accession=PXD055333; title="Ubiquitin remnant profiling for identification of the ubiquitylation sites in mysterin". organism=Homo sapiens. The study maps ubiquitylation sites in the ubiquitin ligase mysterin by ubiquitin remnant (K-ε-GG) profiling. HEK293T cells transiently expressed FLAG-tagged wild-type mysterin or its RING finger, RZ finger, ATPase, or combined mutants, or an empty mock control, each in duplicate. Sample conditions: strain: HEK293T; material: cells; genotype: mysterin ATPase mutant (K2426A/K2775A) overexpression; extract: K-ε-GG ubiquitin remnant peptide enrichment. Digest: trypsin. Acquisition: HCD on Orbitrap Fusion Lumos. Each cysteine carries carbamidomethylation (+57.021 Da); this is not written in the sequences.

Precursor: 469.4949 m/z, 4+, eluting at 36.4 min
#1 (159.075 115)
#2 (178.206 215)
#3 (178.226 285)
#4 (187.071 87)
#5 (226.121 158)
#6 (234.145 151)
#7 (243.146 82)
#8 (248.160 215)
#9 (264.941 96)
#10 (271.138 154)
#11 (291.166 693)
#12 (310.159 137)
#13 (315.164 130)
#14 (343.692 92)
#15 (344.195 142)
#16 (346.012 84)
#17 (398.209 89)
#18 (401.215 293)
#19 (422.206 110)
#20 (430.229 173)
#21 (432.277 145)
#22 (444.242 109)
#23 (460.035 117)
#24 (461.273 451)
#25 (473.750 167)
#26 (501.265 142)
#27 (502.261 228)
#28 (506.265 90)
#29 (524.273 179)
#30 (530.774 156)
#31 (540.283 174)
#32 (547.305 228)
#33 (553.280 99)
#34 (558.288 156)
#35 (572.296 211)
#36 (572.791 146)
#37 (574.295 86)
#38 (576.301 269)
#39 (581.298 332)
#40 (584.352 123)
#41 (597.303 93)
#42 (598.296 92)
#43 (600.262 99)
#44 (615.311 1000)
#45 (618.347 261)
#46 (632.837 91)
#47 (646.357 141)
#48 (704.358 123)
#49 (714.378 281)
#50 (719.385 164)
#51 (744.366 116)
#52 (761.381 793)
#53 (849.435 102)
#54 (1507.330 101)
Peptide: KTAEAGGVTGK(gg)GQDGIGSK
How sure: 0.99
Runners-up: -
Modified residues: a diglycine remnant of ubiquitin on K11
Calculated monoisotopic mass: 1873.9494 Da
Error: +0.6 ppm
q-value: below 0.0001
Protein match: Poly [ADP-ribose] polymerase 1 (PARP1, P09874)
Protein positions: 87-105
Taxon: Homo sapiens
Order not shown by the fragments: K1-E4, G15-I16, S18-K19
Fragment assignments:
159.075	internal-TG
234.145	y2
271.138	b6-NH3++
291.166	y3
315.164	internal-GGVT
401.215	internal-TGK(gg)
430.229	b4
444.242	y5-NH3
461.273	y5
501.265	b5
502.261	y9++
530.774	y10++
540.283	b6-H2O
558.288	b6
572.296	y11-H2O++
576.301	y6
581.298	y11++
597.303	b7-H2O
615.311	b7
704.358	y7
714.378	b8
761.381	y8